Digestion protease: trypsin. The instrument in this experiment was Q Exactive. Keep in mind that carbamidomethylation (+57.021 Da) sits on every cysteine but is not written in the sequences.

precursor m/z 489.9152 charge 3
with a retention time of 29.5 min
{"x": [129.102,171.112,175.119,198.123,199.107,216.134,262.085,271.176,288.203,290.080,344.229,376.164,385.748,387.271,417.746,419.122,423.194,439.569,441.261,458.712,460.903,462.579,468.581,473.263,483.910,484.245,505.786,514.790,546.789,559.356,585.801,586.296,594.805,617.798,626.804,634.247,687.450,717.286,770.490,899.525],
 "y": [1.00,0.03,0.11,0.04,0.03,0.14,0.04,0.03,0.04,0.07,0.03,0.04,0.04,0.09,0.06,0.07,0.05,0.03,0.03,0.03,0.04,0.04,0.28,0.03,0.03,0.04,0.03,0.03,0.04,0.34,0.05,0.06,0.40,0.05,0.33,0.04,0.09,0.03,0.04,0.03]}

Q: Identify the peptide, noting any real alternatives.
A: {"SKCEEM(+15.99)KATVIR": 0.99}

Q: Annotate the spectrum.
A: [(175.119, "y1"), (198.123, "b2-H2O"), (199.107, "b2-NH3"), (216.134, "b2"), (271.176, "y2-NH3"), (288.203, "y2"), (344.229, "y6^2"), (376.164, "b3"), (385.748, "y7-CH4SO^2"), (387.271, "y3"), (417.746, "y7^2"), (419.122, "internal CEE"), (460.903, "y11^3"), (468.581, "parent-CH4SO^3"), (473.263, "y8-H2O^2"), (483.910, "parent-H2O^3"), (484.245, "parent-H2O^3 isotope"), (514.790, "y9-CH4SO^2"), (546.789, "y9^2"), (559.356, "y5"), (594.805, "y10-CH4SO^2"), (617.798, "y10-H2O^2"), (626.804, "y10^2"), (634.247, "b5"), (687.450, "y6"), (717.286, "b6-CH4SO"), (770.490, "y7-CH4SO"), (899.525, "y8-CH4SO")]